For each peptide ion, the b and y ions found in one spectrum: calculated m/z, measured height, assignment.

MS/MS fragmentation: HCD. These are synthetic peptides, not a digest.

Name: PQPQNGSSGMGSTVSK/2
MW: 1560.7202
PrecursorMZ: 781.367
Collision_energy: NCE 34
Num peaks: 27
147.113 6 y_1
226.119 100 b_2
234.145 25 y_2
323.171 1 b_3
333.213 7 y_3
434.261 6 y_4
451.230 3 b_4
521.293 4 y_5
565.273 1 b_5
578.314 16 y_6
620.285 3 y_13^2
622.294 1 b_6
668.812 61 y_14^2
709.355 6 y_7
732.841 1 y_15^2
766.376 15 y_8
796.358 1 b_8
853.408 15 y_9
940.440 10 y_10
984.420 1 b_10
997.462 23 y_11
1041.442 1 b_11
1111.505 46 y_12
1128.474 1 b_12
1229.521 1 b_13
1239.563 8 y_13
1336.616 91 y_14

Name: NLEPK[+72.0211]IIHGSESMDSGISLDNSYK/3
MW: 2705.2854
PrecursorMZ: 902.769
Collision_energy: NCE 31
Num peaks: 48
147.113 12 y_1
199.108 6 y_3^2
228.134 100 b_2
310.176 9 y_2
357.177 56 b_3
397.208 10 y_3
413.701 1 y_7^2
470.243 1 y_8^2
511.251 28 y_4
581.317 1 b_10^2
626.278 16 y_5
645.838 1 b_11^2
654.346 1 b_5
665.303 1 y_12^2
689.354 1 b_12^2
739.362 12 y_6
754.874 1 b_13^2
773.341 1 y_14^2
812.388 1 b_14^2
826.394 41 y_7
884.415 1 b_16^2
913.897 9 y_17^2
939.478 5 y_8
940.957 1 b_17^2
970.439 5 y_18^2
996.500 13 y_9
1017.573 1 b_8
1026.981 1 y_19^2
1041.015 1 b_19^2
1074.594 1 b_9
1083.532 15 y_10
1127.039 2 y_20^2
1155.550 1 b_21^2
1175.565 51 y_21^2
1198.559 11 y_11
1240.087 7 y_22^2
1290.669 1 b_11
1329.599 2 y_12
1377.701 1 b_12
1416.631 5 y_13
1545.674 1 y_14
1623.768 1 b_14
1632.706 3 y_15
1689.727 8 y_16
1710.800 1 b_15
1767.822 1 b_16
1826.786 7 y_17
1939.870 3 y_18

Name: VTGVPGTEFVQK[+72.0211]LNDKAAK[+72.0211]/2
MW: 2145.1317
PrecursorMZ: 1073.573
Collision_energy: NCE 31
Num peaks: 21
201.123 1 b_2
219.134 66 y_1
258.145 4 b_3
290.171 100 y_2
357.213 8 b_4
361.208 1 y_3
454.266 1 b_5
511.287 3 b_6
612.335 1 b_7
658.348 2 b_12^2
741.378 1 b_8
818.433 1 y_13^2
829.425 1 b_15^2
831.457 1 y_7
895.470 1 y_15^2
973.515 1 y_17^2
987.515 9 b_10
1115.573 1 b_11
1159.632 2 y_9
1542.816 3 b_14
1856.975 1 b_17

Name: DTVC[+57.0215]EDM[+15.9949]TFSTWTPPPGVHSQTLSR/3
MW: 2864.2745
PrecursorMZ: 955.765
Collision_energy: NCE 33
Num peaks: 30
175.119 6 y_1
217.082 13 b_2
262.151 2 y_2
316.150 4 b_3
375.235 2 y_3
414.720 3 y_7^2
464.254 1 y_8^2
476.283 3 y_4
492.765 2 y_9^2
541.291 29 y_10^2
589.817 88 y_11^2
604.341 2 y_5
605.224 2 b_5
638.344 100 y_12^2
688.868 8 y_13^2
691.373 11 y_6
828.432 14 y_7
832.431 1 y_15^2
927.501 2 y_8
949.481 2 y_17^2
984.522 7 y_9
1073.523 1 y_19^2
1081.575 39 y_10
1131.036 1 y_20^2
1178.628 36 y_11
1275.680 90 y_12
1376.728 12 y_13
1562.807 2 y_14
1663.855 2 y_15
1750.887 1 y_16